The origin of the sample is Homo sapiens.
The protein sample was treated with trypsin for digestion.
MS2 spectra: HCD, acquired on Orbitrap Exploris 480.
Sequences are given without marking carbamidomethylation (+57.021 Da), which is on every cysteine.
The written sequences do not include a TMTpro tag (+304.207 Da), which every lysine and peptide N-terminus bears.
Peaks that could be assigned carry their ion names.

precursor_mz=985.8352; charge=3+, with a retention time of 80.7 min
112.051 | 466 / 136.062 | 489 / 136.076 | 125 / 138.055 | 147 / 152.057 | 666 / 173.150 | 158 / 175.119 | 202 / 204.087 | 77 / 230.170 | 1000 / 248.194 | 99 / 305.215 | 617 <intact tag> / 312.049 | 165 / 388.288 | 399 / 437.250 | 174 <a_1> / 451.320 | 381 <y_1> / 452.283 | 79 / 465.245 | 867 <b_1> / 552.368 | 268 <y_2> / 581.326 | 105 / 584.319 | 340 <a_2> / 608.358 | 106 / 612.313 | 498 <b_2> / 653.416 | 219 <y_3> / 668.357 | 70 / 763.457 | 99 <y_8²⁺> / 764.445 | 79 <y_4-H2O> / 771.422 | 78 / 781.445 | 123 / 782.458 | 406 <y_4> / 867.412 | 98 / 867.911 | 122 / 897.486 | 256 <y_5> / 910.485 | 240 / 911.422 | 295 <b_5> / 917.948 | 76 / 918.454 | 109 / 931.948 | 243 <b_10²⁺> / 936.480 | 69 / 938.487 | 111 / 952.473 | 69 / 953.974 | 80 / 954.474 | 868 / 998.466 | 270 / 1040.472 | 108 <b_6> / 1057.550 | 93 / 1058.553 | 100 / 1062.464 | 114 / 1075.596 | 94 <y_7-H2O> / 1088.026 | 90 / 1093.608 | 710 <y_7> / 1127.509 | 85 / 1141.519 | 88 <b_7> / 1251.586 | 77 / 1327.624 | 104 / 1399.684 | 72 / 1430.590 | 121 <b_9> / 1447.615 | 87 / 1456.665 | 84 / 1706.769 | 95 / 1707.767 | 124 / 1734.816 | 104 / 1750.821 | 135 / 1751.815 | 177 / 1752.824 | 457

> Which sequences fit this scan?
#1 CFPSDETCEKPVDETTK 0.99

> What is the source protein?
WD repeat-containing protein 44 (WDR44, Q5JSH3), residues 140 to 156.

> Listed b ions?
b1, b2, b5, b6, b7, b9 and b10.

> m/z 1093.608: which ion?
Ion y_7 is the peak at m/z 1093.608: the last 7 residues (PVDETTK), charge 1+.